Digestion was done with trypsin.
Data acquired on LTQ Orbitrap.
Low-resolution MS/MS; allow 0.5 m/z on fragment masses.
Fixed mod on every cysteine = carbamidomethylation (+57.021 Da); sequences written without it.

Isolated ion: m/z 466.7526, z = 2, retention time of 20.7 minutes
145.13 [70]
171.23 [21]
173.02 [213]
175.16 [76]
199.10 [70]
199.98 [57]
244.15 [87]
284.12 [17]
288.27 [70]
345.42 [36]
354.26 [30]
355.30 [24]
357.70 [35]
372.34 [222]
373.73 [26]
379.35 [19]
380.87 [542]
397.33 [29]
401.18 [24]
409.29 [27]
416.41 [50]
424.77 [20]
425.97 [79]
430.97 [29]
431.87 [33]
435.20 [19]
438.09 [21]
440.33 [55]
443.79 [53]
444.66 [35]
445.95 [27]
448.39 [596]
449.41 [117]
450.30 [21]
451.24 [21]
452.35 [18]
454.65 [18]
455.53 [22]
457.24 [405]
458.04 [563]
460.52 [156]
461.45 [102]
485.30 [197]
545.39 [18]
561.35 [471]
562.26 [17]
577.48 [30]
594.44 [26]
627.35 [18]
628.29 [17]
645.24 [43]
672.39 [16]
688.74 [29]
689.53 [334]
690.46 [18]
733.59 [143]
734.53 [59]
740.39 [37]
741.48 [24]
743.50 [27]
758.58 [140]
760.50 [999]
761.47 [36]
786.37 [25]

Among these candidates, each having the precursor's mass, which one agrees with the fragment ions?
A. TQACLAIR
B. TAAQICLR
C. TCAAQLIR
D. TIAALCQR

B
Number of matched b and y ions: 6 for A, 15 for B, 6 for C and 5 for D.

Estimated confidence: high, 99%
Annotated peaks: y_1+ (175.16), y_2+ (288.27), y_3+ (448.39), y_4+ (561.35), y_5+ (689.53), y_6+ (760.50), y_6++ (380.87), b_2+ (173.02), b_3+ (244.15), b_4+ (372.34), b_5+ (485.30), b_7+ (758.58), y_6-NH3+ (743.50), b_4-H2O+ (354.26), b_6-H2O+ (627.35), b_7-H2O+ (740.39), a_2+ (145.13), precursor-H2O++ (458.04), y_3+ iso1 (449.41), y_4+ iso1 (562.26), y_5+ iso1 (690.46), y_6+ iso1 (761.47)